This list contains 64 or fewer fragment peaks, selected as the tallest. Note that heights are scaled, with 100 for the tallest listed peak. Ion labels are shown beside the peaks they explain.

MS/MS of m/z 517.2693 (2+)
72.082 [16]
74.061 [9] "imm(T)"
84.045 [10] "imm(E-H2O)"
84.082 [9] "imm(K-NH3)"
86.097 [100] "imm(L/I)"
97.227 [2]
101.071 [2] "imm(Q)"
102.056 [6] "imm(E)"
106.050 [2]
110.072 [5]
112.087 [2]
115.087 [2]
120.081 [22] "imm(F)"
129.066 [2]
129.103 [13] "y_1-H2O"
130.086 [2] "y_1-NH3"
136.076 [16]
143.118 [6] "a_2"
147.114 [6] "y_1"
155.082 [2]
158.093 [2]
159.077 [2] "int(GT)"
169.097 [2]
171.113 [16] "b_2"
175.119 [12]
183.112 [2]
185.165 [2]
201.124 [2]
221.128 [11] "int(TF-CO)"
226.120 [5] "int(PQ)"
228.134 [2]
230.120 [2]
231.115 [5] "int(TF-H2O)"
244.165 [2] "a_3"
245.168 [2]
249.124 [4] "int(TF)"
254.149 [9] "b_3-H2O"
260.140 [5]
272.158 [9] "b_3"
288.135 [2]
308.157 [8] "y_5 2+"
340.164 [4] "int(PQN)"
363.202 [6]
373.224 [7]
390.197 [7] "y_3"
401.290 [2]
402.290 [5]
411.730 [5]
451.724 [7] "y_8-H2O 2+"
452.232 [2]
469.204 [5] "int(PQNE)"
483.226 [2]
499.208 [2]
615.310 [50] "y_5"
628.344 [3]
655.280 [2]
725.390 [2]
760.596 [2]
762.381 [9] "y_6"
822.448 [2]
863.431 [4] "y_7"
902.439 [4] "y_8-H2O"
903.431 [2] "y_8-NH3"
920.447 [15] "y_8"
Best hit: IGTFPQNEK
Estimated confidence: 99%
Modifications: none
Mass error: +0.0 ppm
Share of listed intensity explained: 75%
Bonds covered: 6 of 8
Source protein: Dipeptidase (MXAN_6589, Q1CY13)

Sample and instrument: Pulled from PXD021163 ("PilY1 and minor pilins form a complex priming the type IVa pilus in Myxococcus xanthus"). The sample was sourced from Myxococcus xanthus DK 1622. The proteins had been digested by trypsin. The instrument in this experiment was Q Exactive.